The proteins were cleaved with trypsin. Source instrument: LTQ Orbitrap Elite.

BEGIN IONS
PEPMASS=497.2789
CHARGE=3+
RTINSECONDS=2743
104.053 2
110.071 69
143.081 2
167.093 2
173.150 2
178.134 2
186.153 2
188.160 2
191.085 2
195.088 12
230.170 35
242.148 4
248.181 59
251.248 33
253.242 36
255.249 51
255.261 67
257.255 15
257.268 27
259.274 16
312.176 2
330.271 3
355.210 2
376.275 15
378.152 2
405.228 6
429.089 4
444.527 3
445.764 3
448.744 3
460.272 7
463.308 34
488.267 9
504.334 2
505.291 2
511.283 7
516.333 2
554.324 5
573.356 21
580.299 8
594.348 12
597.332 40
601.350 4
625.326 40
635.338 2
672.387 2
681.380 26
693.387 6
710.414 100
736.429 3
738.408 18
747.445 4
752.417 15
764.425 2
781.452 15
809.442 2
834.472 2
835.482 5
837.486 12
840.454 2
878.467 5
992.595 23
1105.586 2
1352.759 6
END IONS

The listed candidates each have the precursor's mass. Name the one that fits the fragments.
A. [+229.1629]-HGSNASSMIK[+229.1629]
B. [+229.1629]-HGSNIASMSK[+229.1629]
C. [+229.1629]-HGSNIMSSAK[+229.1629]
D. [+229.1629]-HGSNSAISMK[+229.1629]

Answer: B
The counts of b and y ions that match are 3 for A, 11 for B, 5 for C and 5 for D.

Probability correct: 99%
Fragment ions: 104.05 is imm. M, 110.07 is imm. H, 230.17 is whole tag, 376.28 is y1, 405.23 is b6 2+, 448.74 is b7 2+, 463.31 is y2, 511.28 is b3, 594.35 is y3, 597.33 is a4, 625.33 is b4, 681.38 is y4, 710.41 is a5, 738.41 is b5, 752.42 is y5, 781.45 is a6, 809.44 is b6, 878.47 is b7-H2O, 1105.59 is y9-H2O